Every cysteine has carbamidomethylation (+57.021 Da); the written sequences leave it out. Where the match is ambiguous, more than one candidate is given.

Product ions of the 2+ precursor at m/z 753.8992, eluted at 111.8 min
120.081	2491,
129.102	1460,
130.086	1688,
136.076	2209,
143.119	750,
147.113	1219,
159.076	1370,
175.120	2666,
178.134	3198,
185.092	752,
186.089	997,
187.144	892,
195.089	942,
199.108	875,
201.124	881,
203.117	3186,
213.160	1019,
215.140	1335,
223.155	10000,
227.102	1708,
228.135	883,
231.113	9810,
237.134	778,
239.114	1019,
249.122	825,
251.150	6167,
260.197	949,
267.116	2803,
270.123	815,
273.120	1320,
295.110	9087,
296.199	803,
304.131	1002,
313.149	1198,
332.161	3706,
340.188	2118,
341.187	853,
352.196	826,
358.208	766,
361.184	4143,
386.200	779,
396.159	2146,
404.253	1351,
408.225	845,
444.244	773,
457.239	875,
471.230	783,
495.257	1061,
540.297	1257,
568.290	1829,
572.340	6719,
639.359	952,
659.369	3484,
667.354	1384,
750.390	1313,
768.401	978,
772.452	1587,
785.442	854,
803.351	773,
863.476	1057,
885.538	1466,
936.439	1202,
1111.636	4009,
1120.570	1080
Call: M[+15.9949]FTPELLSPAGSLK
ID confidence: 99%
Other contenders: none
Mods: oxidation on M1
Calculated monoisotopic mass: 1505.7800 Da
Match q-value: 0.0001
Source protein: Protease (PMI1590, B4EYA4)
Precursor neutral mass: 1505.784 Da
Annotated peaks: 120.081 Imm-F, 129.102 y1-H2O, 130.086 y1-NH3, 147.113 y1, 231.113 b2-CH4SO, 260.197 y2, 267.116 a2, 295.110 b2, 313.149 int. SPAG, 332.161 b3-CH4SO, 340.188 int. PEL, 396.159 b3, 404.253 y4, 572.340 y6, 659.369 y7, 772.452 y8, 885.538 y9, 1111.636 y11

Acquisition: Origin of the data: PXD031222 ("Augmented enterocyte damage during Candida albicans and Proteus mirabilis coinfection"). The study covers Candida albicans and Proteus mirabilis HI4320. Pellets were bead-beaten in SDS lysis buffer; supernatants were concentrated on C4 SPE. Proteins were reduced, alkylated, acetone-precipitated and digested with trypsin/LysC. Nano-LC on a 50 cm C18 column, positive ESI, Q Exactive HF data-dependent Top15 HCD, label-free. Experimental condition: strain: HI4320; medium: KBM cell culture medium; treatment: none (unconditioned medium); time: 5 h. Enzyme used for proteolysis: trypsin. The data come from Q Exactive HF.